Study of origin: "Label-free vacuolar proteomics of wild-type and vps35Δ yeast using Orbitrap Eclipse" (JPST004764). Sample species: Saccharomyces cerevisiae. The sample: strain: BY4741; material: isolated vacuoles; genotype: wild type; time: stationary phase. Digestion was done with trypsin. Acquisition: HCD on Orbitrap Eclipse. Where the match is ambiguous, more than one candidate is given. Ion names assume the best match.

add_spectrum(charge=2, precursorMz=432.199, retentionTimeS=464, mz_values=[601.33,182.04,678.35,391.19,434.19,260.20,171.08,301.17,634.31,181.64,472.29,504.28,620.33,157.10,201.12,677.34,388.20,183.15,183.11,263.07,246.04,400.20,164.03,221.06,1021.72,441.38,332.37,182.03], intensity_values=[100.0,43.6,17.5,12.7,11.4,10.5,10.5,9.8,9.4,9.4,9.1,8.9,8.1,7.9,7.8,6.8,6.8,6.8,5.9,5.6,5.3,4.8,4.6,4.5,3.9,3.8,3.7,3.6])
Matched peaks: 183.11 [int(IS-H2O)]; 201.12 [int(IS)]; 263.07 [b2]; 301.17 [y5++]; 391.19 [y3]; 504.28 [y4]; 601.33 [y5]
Sequences that fit:
#1 DM(ox)PISRE (95%)
Calculated mass: 862.3855 Da; Share of listed intensity explained: 44%; Bond coverage: 3 of 6; From protein: Sorting nexin MVP1 (MVP1, P40959); Order taken from the database: D1-M2, S5-E7